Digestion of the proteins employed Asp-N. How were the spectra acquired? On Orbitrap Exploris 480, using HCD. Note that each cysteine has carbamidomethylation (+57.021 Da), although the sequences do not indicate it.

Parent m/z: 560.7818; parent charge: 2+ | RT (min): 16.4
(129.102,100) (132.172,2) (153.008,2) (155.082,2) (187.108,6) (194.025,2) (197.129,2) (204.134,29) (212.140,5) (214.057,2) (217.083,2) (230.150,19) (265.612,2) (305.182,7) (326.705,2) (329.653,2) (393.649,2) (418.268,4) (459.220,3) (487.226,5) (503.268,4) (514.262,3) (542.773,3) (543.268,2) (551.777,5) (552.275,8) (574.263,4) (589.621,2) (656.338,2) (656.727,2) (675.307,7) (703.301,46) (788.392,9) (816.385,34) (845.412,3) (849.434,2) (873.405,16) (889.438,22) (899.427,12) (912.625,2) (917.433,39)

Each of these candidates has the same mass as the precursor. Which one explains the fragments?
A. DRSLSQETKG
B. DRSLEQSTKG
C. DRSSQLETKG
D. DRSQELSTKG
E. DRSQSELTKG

Result: E, DRSQSELTKG. The b and y ion matches total 7 for A, 7 for B, 8 for C, 8 for D and 11 for E.

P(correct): 0.99
Fragment ions:
* 187.108 = y2-NH3+
* 204.134 = y2+
* 212.140 = int TK-H2O
* 217.083 = int SE
* 230.150 = int TK
* 305.182 = y3+
* 418.268 = y4+
* 459.220 = b8++
* 487.226 = b4+
* 503.268 = y9++
* 514.262 = b9-H2O++
* 551.777 = p-H2O++
* 552.275 = p-NH3++
* 574.263 = b5+
* 675.307 = a6+
* 703.301 = b6+
* 788.392 = a7+
* 816.385 = b7+
* 849.434 = y8+
* 889.438 = a8+
* 899.427 = b8-H2O+
* 917.433 = b8+